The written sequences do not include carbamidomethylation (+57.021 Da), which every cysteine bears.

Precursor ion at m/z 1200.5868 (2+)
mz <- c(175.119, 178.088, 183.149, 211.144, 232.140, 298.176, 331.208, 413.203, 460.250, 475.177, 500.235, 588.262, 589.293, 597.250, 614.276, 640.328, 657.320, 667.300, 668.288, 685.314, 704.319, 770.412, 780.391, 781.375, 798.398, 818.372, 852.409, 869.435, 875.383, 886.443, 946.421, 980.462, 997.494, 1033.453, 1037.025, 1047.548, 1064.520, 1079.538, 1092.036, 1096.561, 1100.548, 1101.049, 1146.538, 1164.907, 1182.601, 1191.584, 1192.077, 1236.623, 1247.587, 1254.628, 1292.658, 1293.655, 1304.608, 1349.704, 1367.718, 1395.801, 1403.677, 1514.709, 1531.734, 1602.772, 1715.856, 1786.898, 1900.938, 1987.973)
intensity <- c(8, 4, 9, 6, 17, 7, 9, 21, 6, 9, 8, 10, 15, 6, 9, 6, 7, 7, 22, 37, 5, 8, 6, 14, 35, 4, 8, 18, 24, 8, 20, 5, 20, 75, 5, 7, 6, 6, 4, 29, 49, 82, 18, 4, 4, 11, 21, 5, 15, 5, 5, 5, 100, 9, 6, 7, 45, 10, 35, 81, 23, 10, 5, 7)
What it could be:
1) PISDSNAIAQVGTISAGNDEEVGR (very high, 99%)
PTMs: none; Formula: C98H162N30O40; Mass error: +1.1 ppm; Peptide ends: one end was not made by the enzyme; Residues whose order the peaks leave open: P1-I2, G17-N18
Peak identities:
1304.61: y13+
1602.77: y16+
1033.45: y10+
1403.68: y14+
685.31: b7+
798.40: b8+
1531.73: y15+
1096.56: b11+
875.38: y8+
1715.86: y17+
668.29: b7-NH3+
413.20: b4+
1192.08: parent-NH3++
946.42: y9+
997.49: b10+
869.44: b9+
1146.54: y11+
232.14: y2+
589.29: y5+
1247.59: y12+
781.38: b8-NH3+
1191.58: parent-H2O++
1514.71: y15-NH3+
1786.90: y18+
614.28: b6+
1349.70: b14-H2O+
331.21: y3+
183.15: a2+
175.12: y1+
500.24: b5+
852.41: b9-NH3+
1987.97: y20+
657.32: a7+
667.30: b7-H2O+
298.18: b3+
597.25: b6-NH3+
780.39: b8-H2O+
1079.54: b11-NH3+
460.25: y4+
1367.72: b14+
211.14: b2+
1236.62: b13-H2O+
1254.63: b13+
704.32: y6+
980.46: b10-NH3+
1900.94: y19+

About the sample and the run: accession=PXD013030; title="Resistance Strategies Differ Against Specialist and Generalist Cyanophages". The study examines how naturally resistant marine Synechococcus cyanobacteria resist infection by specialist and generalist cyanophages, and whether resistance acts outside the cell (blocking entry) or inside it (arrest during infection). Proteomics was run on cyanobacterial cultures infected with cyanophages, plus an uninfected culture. Recorded for this sample: organism: Synechococcus; treatment: cyanophage infection. Protein cleavage by trypsin. Spectra from Q Exactive, fragmentation method HCD.